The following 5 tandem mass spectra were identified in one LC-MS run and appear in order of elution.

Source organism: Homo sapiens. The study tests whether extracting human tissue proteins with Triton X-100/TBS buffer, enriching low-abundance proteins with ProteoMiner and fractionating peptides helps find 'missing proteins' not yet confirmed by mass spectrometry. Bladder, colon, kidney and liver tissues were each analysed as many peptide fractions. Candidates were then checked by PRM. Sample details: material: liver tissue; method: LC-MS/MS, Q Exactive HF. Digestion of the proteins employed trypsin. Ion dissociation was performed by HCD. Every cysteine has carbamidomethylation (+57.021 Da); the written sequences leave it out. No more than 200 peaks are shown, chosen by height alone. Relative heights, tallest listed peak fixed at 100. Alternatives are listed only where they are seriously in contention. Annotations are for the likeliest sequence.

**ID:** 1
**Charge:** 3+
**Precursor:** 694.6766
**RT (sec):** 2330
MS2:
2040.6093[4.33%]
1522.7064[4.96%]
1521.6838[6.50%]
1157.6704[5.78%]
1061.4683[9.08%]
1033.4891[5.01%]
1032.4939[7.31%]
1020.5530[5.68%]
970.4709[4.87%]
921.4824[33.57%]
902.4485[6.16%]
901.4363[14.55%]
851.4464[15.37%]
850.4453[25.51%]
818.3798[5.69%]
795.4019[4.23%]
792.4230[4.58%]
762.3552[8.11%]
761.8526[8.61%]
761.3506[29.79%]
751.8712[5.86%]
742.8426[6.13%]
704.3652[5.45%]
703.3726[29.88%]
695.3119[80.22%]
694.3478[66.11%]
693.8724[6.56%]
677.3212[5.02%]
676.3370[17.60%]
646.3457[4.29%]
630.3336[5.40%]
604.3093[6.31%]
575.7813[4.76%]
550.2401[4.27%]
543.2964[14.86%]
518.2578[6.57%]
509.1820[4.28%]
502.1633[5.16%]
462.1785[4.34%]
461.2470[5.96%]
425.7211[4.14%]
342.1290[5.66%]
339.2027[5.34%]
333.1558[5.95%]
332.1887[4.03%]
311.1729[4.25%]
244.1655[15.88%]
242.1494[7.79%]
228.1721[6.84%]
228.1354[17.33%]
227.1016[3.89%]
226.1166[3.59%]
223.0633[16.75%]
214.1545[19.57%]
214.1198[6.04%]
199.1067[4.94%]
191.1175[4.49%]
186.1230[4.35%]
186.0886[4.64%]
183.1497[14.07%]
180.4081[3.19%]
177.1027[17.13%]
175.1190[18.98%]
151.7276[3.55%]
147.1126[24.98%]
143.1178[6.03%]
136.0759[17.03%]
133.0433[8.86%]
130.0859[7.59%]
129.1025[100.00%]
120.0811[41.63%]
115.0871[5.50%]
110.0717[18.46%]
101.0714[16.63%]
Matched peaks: 147.1126 y1 +K, 332.1887 y3 +NA, 518.2578 y5 +GE, 646.3457 y6 +K, 703.3726 y7 +G, 850.4453 y8 +F, 425.7211 y8 2+, 921.4824 y9 +A, 461.2470 y9 2+, 1020.5530 y10 +V, 1521.6838 y14, 761.3506 y14 2+, 818.3798 y15 2+ +N, 228.1721 b2 +KV, 901.4363 b8, 1061.4683 b9 +C, 129.1025 y1-H2O, 130.0859 y1-NH3, 543.2964 b5-NH3, 333.1558 int FAN, 342.1290 int PED, 502.1633 int PEDC, 120.0811 imm. F, 133.0433 imm. C(cam), 761.8526 y14 2+ M+1, 762.3552 y14 2+ M+2, 851.4464 y8 M+1
Hits:
1) KVFANPEDCVAFGKGENAK selected as M+1 (probable)
Matched intensity: 46% | Bond coverage: 12 of 18 | Taxon: Homo sapiens

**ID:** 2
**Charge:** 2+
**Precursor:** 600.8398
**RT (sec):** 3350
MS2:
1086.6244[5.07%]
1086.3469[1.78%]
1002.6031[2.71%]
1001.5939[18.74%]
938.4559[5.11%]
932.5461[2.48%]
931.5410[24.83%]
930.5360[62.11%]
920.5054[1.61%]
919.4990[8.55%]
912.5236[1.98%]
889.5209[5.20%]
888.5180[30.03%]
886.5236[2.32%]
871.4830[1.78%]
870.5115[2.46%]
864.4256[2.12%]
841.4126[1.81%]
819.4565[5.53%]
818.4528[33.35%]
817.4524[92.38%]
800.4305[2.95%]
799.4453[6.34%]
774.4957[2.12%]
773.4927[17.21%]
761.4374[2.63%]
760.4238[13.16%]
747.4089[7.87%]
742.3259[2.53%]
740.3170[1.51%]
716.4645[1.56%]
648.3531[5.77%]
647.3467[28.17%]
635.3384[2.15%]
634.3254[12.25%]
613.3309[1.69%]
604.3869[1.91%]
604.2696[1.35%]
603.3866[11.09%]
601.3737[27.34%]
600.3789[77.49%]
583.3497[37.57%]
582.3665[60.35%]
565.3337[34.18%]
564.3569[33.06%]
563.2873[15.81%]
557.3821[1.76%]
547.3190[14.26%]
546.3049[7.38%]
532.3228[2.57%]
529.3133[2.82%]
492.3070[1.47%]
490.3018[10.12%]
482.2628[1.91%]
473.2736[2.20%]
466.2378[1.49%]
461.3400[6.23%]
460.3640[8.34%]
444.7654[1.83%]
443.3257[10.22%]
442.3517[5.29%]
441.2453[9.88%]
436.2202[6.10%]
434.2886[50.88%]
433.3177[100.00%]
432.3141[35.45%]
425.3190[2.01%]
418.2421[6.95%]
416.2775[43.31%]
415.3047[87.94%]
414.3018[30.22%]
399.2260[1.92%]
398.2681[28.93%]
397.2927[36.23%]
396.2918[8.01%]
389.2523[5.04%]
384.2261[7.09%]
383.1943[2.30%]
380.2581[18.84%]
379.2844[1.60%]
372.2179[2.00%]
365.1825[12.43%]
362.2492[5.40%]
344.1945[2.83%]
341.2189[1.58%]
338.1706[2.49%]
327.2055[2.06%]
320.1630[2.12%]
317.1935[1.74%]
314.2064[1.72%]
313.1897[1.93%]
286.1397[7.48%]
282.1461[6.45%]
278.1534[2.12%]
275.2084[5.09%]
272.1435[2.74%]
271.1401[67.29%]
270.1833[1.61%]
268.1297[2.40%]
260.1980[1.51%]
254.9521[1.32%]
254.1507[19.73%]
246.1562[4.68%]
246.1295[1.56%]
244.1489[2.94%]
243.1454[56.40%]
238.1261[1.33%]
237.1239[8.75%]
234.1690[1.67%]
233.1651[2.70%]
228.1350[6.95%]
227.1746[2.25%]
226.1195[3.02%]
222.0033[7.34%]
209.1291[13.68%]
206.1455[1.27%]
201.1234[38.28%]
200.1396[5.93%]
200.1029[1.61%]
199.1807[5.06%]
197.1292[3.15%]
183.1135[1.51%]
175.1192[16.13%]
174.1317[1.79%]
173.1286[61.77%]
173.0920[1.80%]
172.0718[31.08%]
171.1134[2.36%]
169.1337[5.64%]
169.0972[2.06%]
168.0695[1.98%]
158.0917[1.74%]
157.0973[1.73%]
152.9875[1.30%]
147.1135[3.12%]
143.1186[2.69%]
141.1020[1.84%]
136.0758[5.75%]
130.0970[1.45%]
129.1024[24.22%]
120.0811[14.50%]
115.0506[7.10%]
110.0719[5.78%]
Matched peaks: 175.1192 y1 +R, 246.1562 y2 +A, 317.1935 y3 +A, 418.2421 y4 +T, 546.3049 y5 +Q, 647.3467 y6 +T, 760.4238 y7 +L, 817.4524 y8 +G, 930.5360 y9 +I, 1086.6244 y11 +GV, 115.0506 b1 +(+43.01)-A, 172.0718 b2 +G, 271.1401 b3 +V, 384.2261 b4 +I, 441.2453 b5 +G, 158.0917 y1-NH3, 799.4453 y8-H2O, 800.4305 y8-NH3, 912.5236 y9-H2O, 243.1454 a3, 270.1833 int GVI, 327.2055 int GVIG, 244.1489 a3 M+1, 272.1435 b3 M+1, 648.3531 y6 M+1, 818.4528 y8 M+1, 819.4565 y8 M+2, 931.5410 y9 M+1, 932.5461 y9 M+2
Hits:
1) (+43.01)-AGVIGLTQTAAR (secure)
Matched intensity: 28% | Bond coverage: 11 of 11 | Taxon: Homo sapiens

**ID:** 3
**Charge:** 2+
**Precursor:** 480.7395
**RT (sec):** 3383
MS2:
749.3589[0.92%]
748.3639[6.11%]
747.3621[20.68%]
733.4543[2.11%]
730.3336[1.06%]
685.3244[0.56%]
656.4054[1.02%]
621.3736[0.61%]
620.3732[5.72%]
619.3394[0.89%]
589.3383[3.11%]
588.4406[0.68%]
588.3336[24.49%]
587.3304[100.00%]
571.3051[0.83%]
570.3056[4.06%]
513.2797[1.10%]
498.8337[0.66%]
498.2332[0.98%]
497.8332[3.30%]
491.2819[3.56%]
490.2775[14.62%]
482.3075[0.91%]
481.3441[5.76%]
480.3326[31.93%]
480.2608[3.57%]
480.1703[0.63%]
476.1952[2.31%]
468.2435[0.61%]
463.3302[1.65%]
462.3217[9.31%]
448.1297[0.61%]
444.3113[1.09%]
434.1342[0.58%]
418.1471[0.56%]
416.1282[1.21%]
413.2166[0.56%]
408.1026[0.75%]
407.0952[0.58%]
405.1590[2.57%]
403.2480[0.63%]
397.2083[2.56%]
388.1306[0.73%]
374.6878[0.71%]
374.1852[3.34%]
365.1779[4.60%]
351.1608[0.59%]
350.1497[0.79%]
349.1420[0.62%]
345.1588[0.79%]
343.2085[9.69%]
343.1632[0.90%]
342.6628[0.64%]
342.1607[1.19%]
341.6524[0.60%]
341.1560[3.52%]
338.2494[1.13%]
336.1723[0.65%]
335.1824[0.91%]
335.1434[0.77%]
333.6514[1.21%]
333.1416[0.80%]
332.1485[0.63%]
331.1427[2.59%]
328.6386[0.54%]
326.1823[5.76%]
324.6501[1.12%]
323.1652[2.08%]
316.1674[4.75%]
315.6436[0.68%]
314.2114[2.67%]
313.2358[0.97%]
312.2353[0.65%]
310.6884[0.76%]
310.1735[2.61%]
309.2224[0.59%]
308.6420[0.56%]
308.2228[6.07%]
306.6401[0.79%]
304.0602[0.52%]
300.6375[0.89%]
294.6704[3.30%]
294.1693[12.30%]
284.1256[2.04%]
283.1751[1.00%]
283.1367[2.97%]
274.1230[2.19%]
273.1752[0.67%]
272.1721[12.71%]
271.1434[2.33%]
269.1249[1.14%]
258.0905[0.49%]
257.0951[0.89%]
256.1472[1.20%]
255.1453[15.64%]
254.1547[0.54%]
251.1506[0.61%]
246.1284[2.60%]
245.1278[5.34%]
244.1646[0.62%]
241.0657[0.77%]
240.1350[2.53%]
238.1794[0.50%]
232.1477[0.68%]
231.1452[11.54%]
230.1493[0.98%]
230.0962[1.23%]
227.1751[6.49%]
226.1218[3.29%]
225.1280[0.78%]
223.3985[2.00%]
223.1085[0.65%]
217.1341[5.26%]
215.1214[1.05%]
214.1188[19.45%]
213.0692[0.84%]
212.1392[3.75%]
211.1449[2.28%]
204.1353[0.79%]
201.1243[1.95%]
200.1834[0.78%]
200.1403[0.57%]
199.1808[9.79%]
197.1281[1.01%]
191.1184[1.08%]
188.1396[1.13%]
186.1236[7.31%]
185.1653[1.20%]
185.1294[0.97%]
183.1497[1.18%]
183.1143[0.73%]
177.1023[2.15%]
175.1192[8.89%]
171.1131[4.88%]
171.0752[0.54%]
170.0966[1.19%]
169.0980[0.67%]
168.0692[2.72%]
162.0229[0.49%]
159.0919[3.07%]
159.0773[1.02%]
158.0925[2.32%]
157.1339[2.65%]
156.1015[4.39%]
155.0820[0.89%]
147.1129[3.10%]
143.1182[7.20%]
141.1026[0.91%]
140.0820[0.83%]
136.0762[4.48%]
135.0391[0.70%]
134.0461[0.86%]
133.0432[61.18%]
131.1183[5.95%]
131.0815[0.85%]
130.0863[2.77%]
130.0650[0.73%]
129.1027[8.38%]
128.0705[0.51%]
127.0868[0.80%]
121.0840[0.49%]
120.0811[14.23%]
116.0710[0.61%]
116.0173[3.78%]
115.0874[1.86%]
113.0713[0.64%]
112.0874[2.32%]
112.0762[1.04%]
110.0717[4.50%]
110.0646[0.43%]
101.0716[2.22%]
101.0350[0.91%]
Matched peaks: 175.1192 y1 +R, 272.1721 y2 +P, 343.2085 y3 +A, 490.2775 y4 +F, 587.3304 y5 +P, 294.1693 y5 2+, 747.3621 y6 +C, 374.1852 y6 2+, 101.0350 b1 +(+43.01)-G, 214.1188 b2 +L, 158.0925 y1-NH3, 255.1453 y2-NH3, 326.1823 y3-NH3, 570.3056 y5-NH3, 730.3336 y6-NH3, 186.1236 a2, 141.1026 int AP-CO, 169.0980 int AP, 217.1341 int PF-CO, 230.0962 int CP-CO, 245.1278 int PF, 246.1284 int LC-CO, 258.0905 int CP, 274.1230 int LC, 316.1674 int PFA, 405.1590 int CPF, 413.2166 int PFAP, 476.1952 int CPFA, 112.0874 imm. R-NH3, 120.0811 imm. F, 133.0432 imm. C(cam), 121.0840 imm. F M+1, 134.0461 imm. C(cam) M+1, 215.1214 b2 M+1, 256.1472 y2-NH3 M+1, 273.1752 y2 M+1, 294.6704 y5 2+ M+1, 374.6878 y6 2+ M+1, 491.2819 y4 M+1, 571.3051 y5-NH3 M+1, 588.3336 y5 M+1, 589.3383 y5 M+2, 748.3639 y6 M+1
Hits:
1) (+43.01)-GLCPFAPR (secure)
Matched intensity: 59% | Bond coverage: 7 of 7 | Taxon: Homo sapiens

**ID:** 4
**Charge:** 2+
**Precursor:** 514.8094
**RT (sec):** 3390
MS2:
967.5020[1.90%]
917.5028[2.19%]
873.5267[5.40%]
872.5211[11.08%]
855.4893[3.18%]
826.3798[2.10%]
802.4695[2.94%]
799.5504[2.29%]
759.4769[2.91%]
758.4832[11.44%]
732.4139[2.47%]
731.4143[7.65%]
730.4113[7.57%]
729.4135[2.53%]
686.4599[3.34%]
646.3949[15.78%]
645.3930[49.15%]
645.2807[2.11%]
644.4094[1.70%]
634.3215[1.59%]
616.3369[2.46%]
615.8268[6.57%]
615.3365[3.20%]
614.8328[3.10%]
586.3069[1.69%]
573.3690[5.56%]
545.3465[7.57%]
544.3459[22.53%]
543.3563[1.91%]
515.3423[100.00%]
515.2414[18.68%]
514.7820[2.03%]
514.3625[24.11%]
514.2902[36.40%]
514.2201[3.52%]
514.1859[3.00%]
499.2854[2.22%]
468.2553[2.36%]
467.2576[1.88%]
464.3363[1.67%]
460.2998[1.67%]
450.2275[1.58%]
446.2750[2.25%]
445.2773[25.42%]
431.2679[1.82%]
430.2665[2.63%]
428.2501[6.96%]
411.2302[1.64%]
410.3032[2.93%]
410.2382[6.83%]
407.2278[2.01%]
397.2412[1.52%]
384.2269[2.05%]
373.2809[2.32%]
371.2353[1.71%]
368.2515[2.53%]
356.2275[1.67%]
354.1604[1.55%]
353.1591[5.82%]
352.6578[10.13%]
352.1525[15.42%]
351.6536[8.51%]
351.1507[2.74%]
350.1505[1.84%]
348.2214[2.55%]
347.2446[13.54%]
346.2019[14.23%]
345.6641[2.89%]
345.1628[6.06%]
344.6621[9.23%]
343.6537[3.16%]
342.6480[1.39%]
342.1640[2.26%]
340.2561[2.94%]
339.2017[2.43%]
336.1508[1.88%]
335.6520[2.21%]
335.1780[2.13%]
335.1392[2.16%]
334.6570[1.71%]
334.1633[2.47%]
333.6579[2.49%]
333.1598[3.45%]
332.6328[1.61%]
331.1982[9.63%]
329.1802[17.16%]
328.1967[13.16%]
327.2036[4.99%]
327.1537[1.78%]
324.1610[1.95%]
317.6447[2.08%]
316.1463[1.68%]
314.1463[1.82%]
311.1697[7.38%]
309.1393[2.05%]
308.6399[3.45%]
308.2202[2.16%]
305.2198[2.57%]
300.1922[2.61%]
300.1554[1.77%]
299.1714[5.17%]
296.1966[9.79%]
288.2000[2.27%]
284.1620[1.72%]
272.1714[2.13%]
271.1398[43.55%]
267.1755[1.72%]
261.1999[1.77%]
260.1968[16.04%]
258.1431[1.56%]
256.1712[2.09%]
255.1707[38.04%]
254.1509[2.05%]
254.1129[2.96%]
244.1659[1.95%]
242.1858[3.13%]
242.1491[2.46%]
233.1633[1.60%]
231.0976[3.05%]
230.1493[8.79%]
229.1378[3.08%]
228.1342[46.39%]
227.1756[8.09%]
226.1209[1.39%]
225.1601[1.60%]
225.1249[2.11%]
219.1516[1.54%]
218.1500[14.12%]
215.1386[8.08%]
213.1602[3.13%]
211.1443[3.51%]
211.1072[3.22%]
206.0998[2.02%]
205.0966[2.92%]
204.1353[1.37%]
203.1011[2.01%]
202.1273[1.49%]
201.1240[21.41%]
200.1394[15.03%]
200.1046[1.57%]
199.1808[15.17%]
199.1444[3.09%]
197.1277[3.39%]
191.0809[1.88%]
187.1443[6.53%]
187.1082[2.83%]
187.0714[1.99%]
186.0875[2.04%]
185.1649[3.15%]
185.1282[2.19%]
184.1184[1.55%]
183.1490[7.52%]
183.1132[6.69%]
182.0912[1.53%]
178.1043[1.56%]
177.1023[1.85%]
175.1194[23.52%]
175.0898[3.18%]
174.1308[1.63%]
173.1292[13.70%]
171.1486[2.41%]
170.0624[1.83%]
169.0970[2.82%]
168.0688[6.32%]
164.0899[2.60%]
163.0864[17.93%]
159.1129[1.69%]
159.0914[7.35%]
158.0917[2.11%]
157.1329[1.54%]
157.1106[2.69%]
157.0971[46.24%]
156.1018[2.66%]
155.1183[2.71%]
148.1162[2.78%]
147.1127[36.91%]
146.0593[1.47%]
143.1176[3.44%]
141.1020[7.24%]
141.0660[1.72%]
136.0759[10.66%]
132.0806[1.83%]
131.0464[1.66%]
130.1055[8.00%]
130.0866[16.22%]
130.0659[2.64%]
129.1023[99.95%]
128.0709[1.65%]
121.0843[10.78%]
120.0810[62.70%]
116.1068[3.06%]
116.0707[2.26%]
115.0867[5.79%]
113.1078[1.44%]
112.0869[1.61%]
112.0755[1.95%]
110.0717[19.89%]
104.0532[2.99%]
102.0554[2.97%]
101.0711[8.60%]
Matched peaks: 147.1127 y1 +K, 218.1500 y2 +A, 445.2773 y4 +VQ, 544.3459 y5 +V, 645.3930 y6 +T, 758.4832 y7 +I, 872.5211 y8 +N, 157.0971 b1 +(+43.01)-L, 271.1398 b2 +N, 384.2269 b3 +I, 130.0866 y1-NH3, 200.1394 y2-H2O, 201.1240 y2-NH3, 328.1967 y3-H2O, 329.1802 y3-NH3, 428.2501 y4-NH3, 855.4893 y8-NH3, 254.1129 b2-NH3, 467.2576 b4-H2O, 129.1023 a1, 356.2275 a3, 171.1486 int VV-CO, 187.1443 int IT-CO, 197.1277 int IT-H2O, 199.1444 int VV, 200.1046 int QA, 215.1386 int IT, 228.1342 int NI, 299.1714 int VQA, 300.1922 int TVV, 327.2036 int VVQ, 101.0711 imm. Q, 130.1055 a1 M+1, 148.1162 y1 M+1, 202.1273 y2-NH3 M+1, 219.1516 y2 M+1, 229.1378 int NI M+1, 545.3465 y5 M+1, 646.3949 y6 M+1, 873.5267 y8 M+1
Hits:
1) (+43.01)-LNITVVQAK (secure)
Matched intensity: 41% | Bond coverage: 7 of 8 | Taxon: Homo sapiens

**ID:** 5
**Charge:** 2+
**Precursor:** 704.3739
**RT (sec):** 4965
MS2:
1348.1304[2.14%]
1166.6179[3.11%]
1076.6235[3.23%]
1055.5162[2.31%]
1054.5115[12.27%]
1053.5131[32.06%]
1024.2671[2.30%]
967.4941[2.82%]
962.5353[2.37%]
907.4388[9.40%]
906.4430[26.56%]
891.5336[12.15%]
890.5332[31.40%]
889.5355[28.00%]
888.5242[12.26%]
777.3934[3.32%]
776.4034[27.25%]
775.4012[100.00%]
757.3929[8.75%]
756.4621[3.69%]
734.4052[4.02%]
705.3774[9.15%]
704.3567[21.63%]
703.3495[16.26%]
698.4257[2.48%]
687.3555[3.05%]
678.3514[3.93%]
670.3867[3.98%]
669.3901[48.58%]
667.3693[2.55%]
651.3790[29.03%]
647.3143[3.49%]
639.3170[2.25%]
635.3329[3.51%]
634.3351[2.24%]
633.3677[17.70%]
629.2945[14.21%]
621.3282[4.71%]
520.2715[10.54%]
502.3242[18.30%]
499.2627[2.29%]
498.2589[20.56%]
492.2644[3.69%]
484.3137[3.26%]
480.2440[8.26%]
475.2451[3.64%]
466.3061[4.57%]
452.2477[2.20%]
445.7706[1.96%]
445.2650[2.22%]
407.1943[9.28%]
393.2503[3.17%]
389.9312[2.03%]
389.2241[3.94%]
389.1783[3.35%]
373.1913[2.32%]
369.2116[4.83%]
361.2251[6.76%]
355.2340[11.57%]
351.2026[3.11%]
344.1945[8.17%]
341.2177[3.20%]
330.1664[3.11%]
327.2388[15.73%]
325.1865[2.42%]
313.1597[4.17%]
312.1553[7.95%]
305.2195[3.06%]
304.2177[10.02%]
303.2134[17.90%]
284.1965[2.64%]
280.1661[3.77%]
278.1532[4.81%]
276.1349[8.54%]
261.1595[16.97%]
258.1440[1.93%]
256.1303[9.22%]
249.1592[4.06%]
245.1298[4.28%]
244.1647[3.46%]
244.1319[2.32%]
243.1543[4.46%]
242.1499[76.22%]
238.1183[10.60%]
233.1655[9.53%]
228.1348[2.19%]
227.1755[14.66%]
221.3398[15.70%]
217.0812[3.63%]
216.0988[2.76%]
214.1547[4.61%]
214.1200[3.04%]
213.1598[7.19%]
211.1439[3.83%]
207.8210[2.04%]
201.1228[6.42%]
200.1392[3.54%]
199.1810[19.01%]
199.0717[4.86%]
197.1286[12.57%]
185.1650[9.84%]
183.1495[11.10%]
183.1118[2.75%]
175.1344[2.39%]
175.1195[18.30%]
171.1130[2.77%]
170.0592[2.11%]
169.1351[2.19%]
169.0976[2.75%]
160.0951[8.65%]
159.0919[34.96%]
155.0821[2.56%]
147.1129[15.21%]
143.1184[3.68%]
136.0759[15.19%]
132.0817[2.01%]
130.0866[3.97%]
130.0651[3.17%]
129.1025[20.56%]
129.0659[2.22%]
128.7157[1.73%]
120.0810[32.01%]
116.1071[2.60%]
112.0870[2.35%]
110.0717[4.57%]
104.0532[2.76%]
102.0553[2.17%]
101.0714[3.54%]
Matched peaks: 147.1129 y1 +K, 278.1532 y2 +M, 407.1943 y3 +Q(+0.98), 621.3282 y5 +TI, 678.3514 y6 +G, 775.4012 y7 +P, 906.4430 y8 +M, 1053.5131 y9 +F, 129.0659 b2 +AG, 242.1499 b3 +L, 355.2340 b4 +I, 129.1025 y1-H2O, 130.0866 y1-NH3, 757.3929 y7-H2O, 101.0714 a2, 214.1547 a3, 327.2388 a4, 238.1183 int PGT-H2O, 256.1303 int PGT, 284.1965 int GLI, 369.2116 int PGTI, 498.2589 int PGTIQ(+0.98), 629.2945 int PGTIQ(+0.98)M, 104.0532 imm. M, 120.0810 imm. F, 243.1543 b3 M+1, 499.2627 int PGTIQ(+0.98) M+1, 776.4034 y7 M+1, 907.4388 y8 M+1, 1054.5115 y9 M+1, 1055.5162 y9 M+2
Hits:
1) AGLIFMPGTIQ(+0.98)MK (secure)
Matched intensity: 41% | Bond coverage: 10 of 12